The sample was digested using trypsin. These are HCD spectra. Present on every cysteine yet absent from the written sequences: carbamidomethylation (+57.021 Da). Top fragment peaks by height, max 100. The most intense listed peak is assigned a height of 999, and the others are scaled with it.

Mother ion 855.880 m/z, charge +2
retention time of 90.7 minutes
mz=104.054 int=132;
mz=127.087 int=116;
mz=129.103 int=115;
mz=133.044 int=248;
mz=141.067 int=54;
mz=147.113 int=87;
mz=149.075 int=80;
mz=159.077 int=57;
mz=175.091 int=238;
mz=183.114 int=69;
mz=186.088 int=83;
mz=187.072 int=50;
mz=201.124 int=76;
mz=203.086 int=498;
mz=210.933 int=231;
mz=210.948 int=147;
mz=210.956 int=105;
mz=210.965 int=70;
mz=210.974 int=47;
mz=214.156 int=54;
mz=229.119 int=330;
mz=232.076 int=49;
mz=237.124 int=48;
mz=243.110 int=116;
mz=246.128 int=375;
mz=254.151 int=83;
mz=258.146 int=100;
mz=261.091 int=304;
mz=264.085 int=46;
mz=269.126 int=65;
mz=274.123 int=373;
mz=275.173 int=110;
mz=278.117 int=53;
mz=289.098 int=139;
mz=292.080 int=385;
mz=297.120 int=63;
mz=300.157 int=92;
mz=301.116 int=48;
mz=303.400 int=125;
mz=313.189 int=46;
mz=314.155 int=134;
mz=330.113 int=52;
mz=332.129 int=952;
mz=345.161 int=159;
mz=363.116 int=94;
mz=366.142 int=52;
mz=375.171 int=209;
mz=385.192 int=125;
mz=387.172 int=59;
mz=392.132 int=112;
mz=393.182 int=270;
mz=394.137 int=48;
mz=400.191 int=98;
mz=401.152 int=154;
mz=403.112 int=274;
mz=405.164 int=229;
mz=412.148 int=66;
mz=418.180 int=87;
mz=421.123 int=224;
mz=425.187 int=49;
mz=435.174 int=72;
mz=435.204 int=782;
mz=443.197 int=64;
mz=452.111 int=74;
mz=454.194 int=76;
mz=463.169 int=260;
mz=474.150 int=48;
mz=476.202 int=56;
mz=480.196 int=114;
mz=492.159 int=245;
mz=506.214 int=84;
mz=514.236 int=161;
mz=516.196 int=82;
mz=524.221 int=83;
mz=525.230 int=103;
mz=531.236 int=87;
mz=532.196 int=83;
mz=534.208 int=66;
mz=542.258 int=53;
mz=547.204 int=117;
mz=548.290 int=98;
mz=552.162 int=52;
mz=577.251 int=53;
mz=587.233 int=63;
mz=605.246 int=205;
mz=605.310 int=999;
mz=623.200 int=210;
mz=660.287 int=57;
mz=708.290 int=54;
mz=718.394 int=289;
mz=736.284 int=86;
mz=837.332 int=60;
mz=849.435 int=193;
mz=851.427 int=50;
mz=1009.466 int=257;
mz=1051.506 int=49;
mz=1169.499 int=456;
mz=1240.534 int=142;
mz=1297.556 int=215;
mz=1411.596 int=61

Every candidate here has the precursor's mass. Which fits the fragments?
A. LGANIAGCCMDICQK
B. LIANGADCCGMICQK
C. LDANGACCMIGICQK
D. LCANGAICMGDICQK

The answer is C.

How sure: 99%
Interpreted peaks:
104.054 imm M
129.103 y1-H2O
133.044 imm C(cam)
147.113 y1
201.124 a2
229.119 b2
243.110 int. ANG
258.146 y2-NH3
275.173 y2
289.098 int. GAC
300.157 b3
301.116 int. DAN
405.164 int. CMI
418.180 y3-NH3
435.204 y3
452.111 int. CCM
454.194 b5-NH3
525.230 b6-NH3
542.258 b6
548.290 y4
605.310 y5
718.394 y6
849.435 y7
1009.466 y8
1169.499 y9
1240.534 y10
1297.556 y11
1411.596 y12